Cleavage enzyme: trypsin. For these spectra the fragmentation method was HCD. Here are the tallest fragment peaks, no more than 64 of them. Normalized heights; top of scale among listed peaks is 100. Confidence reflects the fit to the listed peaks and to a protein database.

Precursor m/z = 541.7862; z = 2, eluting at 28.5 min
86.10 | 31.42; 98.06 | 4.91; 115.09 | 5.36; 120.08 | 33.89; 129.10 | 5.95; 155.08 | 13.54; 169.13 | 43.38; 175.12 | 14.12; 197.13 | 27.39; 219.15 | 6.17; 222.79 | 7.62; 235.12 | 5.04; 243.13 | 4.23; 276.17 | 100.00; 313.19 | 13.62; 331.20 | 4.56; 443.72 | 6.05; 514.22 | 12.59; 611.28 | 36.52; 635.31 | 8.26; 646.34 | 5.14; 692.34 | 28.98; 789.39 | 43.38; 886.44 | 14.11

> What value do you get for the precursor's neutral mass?
1081.558 Da, found by subtracting 1.00728 from the m/z and multiplying the difference by 2.

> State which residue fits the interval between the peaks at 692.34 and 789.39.
The interval measures 97.05 and matches proline (P), residue mass 97.05.

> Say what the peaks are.
175.12 y1 +R | 276.17 y2 +T | 635.31 y5 +PFD | 692.34 y6 +G | 789.39 y7 +P | 886.44 y8 +P | 443.72 y8²⁺ | 197.13 b2 +PV | 169.13 a2 | 155.08 int PG | 611.28 int PPGPFD | 120.08 Imm-F

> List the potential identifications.
PVPPGPFDTR, firm, 99%

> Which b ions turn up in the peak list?
b2.